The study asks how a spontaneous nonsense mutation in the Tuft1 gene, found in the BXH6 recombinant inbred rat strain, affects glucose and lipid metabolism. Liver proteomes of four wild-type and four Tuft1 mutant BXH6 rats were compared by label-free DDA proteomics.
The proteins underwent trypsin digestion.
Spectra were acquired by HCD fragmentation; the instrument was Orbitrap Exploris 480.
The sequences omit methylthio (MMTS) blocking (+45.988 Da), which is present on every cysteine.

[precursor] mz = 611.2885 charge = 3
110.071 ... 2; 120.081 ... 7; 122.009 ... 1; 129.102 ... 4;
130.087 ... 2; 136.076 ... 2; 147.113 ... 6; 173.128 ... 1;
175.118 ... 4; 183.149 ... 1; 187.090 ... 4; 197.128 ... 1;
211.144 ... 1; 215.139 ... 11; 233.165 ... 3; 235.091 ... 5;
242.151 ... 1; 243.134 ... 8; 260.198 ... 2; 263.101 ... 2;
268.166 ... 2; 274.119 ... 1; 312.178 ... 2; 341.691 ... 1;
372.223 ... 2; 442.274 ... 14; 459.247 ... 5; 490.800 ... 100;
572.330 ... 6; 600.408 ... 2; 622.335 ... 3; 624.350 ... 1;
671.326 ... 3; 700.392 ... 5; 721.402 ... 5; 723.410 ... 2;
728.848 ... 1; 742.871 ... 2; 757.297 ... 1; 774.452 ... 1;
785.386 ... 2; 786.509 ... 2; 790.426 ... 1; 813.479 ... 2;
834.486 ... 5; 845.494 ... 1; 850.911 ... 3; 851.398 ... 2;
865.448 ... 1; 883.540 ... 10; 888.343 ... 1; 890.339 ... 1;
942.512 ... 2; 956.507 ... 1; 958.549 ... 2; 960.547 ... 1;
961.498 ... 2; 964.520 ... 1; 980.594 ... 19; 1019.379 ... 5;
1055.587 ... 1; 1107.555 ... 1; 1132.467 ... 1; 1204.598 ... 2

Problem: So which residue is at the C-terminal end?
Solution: Arginine, R.

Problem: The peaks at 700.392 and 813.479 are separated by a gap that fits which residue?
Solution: Observed difference: 113.087. Matching residue: leucine or isoleucine (L/I). Residue mass: 113.084.

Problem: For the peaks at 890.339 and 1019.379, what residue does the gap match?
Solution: Difference 129.040, in line with glutamate (E) (residue mass 129.043).

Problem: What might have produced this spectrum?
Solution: MMLDHCLELQLFHR (prob. 99%)

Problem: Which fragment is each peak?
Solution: [(175.118, "y1"), (312.178, "y2"), (459.247, "y3"), (572.330, "y4"), (700.392, "y5"), (813.479, "y6"), (942.512, "y7"), (1055.587, "y8"), (1204.598, "y9"), (671.326, "y10^2"), (728.848, "y11^2"), (785.386, "y12^2"), (850.911, "y13^2"), (890.339, "b7"), (1019.379, "b8"), (1132.467, "b9"), (235.091, "a2"), (110.071, "H immonium"), (120.081, "F immonium")]

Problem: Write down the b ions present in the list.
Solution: b7, b8 and b9.

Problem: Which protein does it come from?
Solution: Spectrin alpha chain, non-erythrocytic 1 (Sptan1, P16086), residues 1439 to 1452; it is shared, with other genes numbering 2.